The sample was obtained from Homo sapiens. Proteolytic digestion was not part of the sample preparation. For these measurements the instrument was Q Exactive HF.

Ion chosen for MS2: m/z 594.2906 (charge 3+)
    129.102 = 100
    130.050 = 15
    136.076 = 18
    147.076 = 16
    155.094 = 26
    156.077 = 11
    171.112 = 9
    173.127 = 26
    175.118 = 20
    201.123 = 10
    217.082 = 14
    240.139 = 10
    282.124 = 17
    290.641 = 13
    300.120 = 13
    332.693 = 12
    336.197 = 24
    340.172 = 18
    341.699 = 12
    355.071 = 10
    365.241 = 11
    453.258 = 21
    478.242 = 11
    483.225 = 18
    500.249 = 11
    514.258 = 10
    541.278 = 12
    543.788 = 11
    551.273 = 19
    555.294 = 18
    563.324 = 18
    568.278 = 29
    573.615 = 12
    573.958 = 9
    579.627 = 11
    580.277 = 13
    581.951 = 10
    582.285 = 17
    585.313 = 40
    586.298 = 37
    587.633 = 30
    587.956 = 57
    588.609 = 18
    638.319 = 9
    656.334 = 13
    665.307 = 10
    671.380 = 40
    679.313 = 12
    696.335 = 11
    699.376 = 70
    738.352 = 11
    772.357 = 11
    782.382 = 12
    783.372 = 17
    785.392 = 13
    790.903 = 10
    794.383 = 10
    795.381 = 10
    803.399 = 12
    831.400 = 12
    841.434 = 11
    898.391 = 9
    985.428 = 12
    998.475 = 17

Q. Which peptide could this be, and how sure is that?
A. SLDRNLPSDSQDLGQH-[Amidated] (99%)

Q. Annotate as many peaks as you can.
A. 155.094 is y1; 340.172 is y3; 453.258 is y4; 568.278 is y5; 696.335 is y6; 783.372 is y7; 898.391 is y8; 985.428 is y9; 201.123 is b2; 586.298 is b5; 699.376 is b6; 998.475 is b9; 679.313 is y6-NH3; 173.127 is a2; 671.380 is a6; 588.609 is prec-NH3^3+; 300.120 is PSD internal

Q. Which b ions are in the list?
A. b2, b5, b6 and b9.